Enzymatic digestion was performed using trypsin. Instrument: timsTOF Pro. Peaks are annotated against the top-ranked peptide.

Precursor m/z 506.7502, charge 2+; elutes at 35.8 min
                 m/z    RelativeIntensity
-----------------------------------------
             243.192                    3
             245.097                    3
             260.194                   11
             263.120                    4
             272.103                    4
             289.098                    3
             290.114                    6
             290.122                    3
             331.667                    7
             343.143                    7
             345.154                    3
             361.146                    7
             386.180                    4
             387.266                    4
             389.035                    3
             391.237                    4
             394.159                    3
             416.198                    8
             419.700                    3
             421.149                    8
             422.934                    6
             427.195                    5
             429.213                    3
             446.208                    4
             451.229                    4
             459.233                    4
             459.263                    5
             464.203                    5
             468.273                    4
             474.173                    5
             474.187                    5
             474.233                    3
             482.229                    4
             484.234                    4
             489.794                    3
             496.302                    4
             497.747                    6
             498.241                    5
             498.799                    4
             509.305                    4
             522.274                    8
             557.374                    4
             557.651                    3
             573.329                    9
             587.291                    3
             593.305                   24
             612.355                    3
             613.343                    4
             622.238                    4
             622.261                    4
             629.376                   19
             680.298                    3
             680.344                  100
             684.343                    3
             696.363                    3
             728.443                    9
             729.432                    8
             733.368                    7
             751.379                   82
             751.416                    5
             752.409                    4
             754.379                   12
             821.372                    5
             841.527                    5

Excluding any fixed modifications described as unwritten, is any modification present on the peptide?
None to report.

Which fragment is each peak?
y2 +LK (260.194), y3 +M (391.237), y4 +M (522.274), y5 +A (593.305), y6 +S (680.344), y7 +A (751.379), b7 (622.261), y6-H2O^2 (331.667), y7-H2O (733.368), precursor-H2O^2 (497.747), precursor-NH3^2 (498.241), int(SAM-H2O) (272.103), int(SAM) (290.114)

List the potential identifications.
#1 GGFASAMMLK (confidence 99%)